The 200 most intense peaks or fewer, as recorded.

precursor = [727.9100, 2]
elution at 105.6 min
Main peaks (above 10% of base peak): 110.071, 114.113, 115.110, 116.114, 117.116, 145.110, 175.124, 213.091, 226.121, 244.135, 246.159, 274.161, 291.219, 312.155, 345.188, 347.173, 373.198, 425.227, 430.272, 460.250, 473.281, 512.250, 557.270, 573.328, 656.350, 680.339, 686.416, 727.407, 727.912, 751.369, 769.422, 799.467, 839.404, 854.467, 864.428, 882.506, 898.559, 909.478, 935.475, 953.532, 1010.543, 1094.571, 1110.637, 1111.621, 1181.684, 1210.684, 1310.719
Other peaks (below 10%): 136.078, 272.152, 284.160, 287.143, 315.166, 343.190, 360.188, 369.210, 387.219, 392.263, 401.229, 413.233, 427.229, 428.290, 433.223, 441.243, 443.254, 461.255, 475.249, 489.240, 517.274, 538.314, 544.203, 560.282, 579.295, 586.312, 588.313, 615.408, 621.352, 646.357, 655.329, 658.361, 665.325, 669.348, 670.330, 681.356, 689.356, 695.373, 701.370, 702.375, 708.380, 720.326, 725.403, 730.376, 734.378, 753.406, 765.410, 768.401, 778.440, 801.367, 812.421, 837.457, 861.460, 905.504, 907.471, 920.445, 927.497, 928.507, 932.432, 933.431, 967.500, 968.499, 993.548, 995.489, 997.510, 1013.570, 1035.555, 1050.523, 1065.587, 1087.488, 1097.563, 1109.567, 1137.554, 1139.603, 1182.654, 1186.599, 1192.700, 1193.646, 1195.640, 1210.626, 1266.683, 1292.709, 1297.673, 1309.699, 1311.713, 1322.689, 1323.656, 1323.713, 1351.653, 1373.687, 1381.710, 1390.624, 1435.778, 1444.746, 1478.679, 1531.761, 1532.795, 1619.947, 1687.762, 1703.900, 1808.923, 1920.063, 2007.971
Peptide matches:
  (+144.10)-EAPDVILIGEVR	99%
Modified residues: an iTRAQ 4-plex tag on the N-terminus
Monoisotopic mass: 1453.8262 Da
Intensity explained: 28%
Backbone bonds with an ion: 7 of 11
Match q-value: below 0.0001
Residues the ladder does not order: P3-D4, G9-R12
Assigned peaks: [(1110.637, "y10"), (1181.684, "y11"), (898.559, "y8"), (117.116, "reporter ion"), (686.416, "y6"), (557.270, "b4"), (115.110, "reporter ion"), (114.113, "reporter ion"), (460.250, "y4"), (116.114, "reporter ion"), (769.422, "b6"), (145.110, "cleaved tag"), (246.159, "a1"), (345.188, "b2"), (312.155, "int PDV"), (573.328, "y5"), (656.350, "b5"), (882.506, "b7"), (461.255, "y4 isotope")]

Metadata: Sample source (organism): Acidithiobacillus ferrooxidans ATCC 53993. Digestion protease: trypsin. MS instrument: TripleTOF 5600.